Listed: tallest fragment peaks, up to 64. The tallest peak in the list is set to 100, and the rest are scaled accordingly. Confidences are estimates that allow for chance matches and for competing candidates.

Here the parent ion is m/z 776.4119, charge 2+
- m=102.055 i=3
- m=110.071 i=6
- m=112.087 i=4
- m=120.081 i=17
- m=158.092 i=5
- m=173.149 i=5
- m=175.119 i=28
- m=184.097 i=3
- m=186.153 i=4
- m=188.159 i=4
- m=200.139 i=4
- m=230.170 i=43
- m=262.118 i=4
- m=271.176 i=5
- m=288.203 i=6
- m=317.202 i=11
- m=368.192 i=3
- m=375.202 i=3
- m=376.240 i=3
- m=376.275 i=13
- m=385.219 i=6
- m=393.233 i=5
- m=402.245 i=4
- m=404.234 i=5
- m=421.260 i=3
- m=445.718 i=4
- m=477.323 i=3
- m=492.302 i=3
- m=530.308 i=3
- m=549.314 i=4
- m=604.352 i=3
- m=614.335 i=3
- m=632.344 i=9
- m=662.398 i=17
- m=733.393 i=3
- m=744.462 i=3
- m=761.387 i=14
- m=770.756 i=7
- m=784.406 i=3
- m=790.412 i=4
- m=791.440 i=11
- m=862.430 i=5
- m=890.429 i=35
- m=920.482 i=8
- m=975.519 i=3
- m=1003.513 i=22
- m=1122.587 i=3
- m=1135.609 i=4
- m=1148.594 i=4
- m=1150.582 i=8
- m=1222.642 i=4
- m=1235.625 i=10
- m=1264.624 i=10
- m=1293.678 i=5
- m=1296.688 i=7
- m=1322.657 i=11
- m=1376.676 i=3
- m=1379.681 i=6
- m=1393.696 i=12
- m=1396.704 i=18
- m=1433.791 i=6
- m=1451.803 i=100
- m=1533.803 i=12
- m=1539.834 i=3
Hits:
1. [+229.1629]-SSK[+100.0160]EELFNLR [90%]
Mods: a TMT 6/10/11-plex tag on the N-terminus and succinylation on K3; Mass error: -3.3 ppm; Explained intensity: 55%; Cleavages seen: 9 of 9; Source protein: Large ribosomal subunit protein uL29 (rpmC, P66172); Taxon: Staphylococcus aureus
Peaks accounted for: 175.119: y1, 288.203: y2, 402.245: y3, 549.314: y4, 662.398: y5, 791.440: y6, 920.482: y7, 1148.594: y8, 1235.625: y9, 317.202: b1, 404.234: b2, 632.344: b3, 761.387: b4, 890.429: b5, 445.718: b5^2, 1003.513: b6, 1150.582: b7, 1264.624: b8, 158.092: y1-NH3, 271.176: y2-NH3, 385.219: y3-NH3, 614.335: b3-H2O, 376.240: a2, 604.352: a3, 733.393: a4, 862.430: a5, 975.519: a6, 1122.587: a7, 262.118: internal-FN, 375.202: internal-LFN, 102.055: immonium E, 112.087: immonium R-NH3, 120.081: immonium F, 230.170: whole tag

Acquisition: Sample organism: Staphylococcus aureus. Two-dimensional thermal proteome profiling (temperature and ticagrelor concentration) was used to find proteins whose stability or abundance changes when Staphylococcus aureus lysate or live cells are exposed to the antiplatelet drug ticagrelor. This was part of a study of drug combinations in Gram-positive bacteria, where ticagrelor synergised with cationic antibiotics. Sample conditions: tmt mix: ticagrelor doses and temperatures (2D thermal proteome profiling). Cleaved with trypsin. The mass spectrometer used for acquisition was Q Exactive.